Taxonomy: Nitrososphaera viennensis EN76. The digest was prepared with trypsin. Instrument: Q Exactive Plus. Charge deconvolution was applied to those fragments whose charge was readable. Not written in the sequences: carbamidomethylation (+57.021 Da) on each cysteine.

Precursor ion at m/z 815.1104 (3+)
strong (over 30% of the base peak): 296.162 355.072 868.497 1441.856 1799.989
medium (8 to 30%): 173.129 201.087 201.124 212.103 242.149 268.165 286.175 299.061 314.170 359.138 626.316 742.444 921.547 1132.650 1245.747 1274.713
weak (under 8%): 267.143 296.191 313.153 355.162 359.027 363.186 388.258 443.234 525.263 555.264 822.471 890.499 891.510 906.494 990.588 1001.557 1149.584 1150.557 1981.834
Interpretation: (ac)-ASIQTTPGGM(ox)PVLILKEGTKESK [90%]
Modifications: acetylation on the N-terminus and oxidation on M10
Elemental formula: C106H183N27O36S
Theoretical neutral mass: 2442.3040 Da
Bond coverage: 9 of 22
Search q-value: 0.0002
Source protein: Archaeal thermosome (ths5, A0A060HJE7)
Protein positions: 2-24
Measured neutral mass: 2442.309 Da
Assigned peaks: [(173.129, "internal SI-CO"), (201.087, "b2"), (201.124, "internal SI"), (212.103, "internal PGG"), (242.149, "internal IQ"), (286.175, "a3"), (296.162, "b3-H2O"), (314.170, "b3"), (359.138, "internal PGGM(ox)"), (363.186, "y3"), (525.263, "b5-H2O"), (626.316, "b6-H2O"), (906.494, "y8"), (1001.557, "y19++"), (1132.650, "y10"), (1245.747, "y11"), (1441.856, "y13"), (1799.989, "y17")]